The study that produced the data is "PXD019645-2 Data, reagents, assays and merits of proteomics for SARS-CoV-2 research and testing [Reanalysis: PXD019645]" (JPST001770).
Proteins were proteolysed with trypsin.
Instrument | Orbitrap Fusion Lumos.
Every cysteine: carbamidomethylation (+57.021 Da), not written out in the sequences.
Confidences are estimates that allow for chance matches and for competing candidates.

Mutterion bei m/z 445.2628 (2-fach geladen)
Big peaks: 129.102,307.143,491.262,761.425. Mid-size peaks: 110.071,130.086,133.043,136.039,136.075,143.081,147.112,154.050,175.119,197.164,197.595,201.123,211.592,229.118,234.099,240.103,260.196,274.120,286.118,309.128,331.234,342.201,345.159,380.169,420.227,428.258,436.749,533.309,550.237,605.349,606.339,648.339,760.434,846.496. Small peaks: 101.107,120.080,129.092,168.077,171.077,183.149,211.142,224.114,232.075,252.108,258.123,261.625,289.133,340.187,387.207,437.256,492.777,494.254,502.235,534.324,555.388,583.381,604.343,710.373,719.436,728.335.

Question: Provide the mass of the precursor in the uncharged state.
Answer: The calculation (m/z − 1.00728) × 2 returns 888.511 Da.

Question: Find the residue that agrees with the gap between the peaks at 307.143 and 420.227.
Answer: The spacing comes out at 113.084. That corresponds to leucine or isoleucine (L/I), residue mass 113.084.

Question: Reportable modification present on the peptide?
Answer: No, nothing to report.

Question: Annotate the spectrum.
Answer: y1 = 147.112, y2 = 307.143, y3 = 420.227, y4 = 533.309, y5 = 648.339, y6 = 761.425, b5 = 583.381, y1-H2O = 129.102, y1-NH3 = 130.086, y2-H2O = 289.133, b3-NH3 = 340.187, a1 = 101.107, a5 = 555.388, prec-NH3^2 = 436.749, int. LDL = 342.201, int. LLC = 387.207, int. DLLC = 502.235, imm(C(cam)) = 133.043

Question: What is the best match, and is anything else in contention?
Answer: KLDLLCK (0.99)